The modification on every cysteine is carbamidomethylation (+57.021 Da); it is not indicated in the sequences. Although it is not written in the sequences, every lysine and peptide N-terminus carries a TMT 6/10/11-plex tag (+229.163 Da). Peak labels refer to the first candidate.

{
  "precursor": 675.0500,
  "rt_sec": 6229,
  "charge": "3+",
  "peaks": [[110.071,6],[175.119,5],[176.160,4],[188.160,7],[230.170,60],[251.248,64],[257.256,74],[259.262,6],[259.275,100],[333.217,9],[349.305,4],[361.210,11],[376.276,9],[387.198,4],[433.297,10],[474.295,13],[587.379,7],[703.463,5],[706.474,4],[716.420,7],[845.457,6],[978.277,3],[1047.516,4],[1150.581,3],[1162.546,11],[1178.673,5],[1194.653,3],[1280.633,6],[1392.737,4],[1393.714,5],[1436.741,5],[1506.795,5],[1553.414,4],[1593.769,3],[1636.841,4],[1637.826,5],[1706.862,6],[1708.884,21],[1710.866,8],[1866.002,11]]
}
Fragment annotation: [(376.276, "y1 +K"), (433.297, "y2 +G"), (1178.673, "y7"), (1436.741, "y9 +EE"), (361.210, "b1 +M"), (474.295, "b2 +I"), (587.379, "b3 +L"), (716.420, "b4 +E"), (845.457, "b5 +E"), (1047.516, "b7 +SD"), (1162.546, "b8 +D"), (333.217, "a1"), (230.170, "intact tag")]
Putative peptide: MILEESDDAKGK (confidence 99%)
Elemental formula: C79[13C]12H154N17[15N]3O28S
Error: +0.3 ppm
Share of listed intensity explained: 29%
Cleavages seen: 9 of 11
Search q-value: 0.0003
Organism: Mytilus galloprovincialis
Observed mass: 2022.128 Da
Order not fixed by the main ion series: S6-D7, A9-K10

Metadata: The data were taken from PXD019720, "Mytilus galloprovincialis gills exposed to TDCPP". The sample was obtained from Mytilus galloprovincialis. Conditions of this sample: run type: fraction series; material: gills; mixed conditions: control, solvent control (acetone) and TDCPP 10 µg/L at 7 and 28 days; extract: high pH reversed-phase peptide fraction; fraction: fraction 4. Cleaved with trypsin. Instrument = LTQ Orbitrap Elite.